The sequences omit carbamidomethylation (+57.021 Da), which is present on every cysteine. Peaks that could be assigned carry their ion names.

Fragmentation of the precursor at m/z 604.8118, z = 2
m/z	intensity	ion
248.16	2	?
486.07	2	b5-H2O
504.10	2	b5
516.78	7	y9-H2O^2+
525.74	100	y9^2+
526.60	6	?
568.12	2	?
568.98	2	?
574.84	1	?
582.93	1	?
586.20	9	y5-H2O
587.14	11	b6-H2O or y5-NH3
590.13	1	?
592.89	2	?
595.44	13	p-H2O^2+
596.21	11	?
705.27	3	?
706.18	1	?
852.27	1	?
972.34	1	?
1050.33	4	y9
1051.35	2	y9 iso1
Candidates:
1. SAPTFTQLDTK	0.90
Mods: none; Molecular formula: C53H85N13O19; Theoretical neutral mass: 1207.6085 Da; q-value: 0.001; Precursor neutral mass: 1207.609 Da; Order taken from the database: S1-A2, P3-F5, T6-K11

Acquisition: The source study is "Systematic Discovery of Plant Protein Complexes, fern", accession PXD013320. The analysed material came from Ceratopteris richardii. Sample details: run type: fraction series; material: frond extract; extract: native extract, size exclusion chromatography. Peptides were produced with trypsin as the protease. Measured on Orbitrap Fusion. The fragment scans are low resolution (about ±0.5 m/z).